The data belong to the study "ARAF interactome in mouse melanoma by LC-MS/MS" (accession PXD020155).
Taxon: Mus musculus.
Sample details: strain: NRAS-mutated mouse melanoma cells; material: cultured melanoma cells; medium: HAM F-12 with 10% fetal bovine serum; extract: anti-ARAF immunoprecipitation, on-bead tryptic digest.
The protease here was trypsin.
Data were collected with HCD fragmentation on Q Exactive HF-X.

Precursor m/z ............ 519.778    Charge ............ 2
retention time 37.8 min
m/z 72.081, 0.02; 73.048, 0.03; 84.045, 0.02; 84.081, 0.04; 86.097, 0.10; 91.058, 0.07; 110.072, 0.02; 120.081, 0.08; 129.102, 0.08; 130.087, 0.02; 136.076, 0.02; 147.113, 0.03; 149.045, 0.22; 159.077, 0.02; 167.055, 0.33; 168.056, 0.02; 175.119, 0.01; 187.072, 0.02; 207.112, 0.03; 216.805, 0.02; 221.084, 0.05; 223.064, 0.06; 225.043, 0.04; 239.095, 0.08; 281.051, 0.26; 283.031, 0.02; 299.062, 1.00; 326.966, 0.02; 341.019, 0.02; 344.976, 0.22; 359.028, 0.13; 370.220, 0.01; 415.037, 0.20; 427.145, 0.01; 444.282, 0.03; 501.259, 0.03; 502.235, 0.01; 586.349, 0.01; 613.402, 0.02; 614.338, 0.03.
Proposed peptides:
#1 FSSSSVPTVK (prob. 50%)
Neutral mass: 1037.541 Da
Ion assignments: y1 (147.113); y4 (444.282); y1-H2O (129.102); y1-NH3 (130.087); a2 (207.112); imm V (72.081); imm K-NH3 (84.081); imm F (120.081)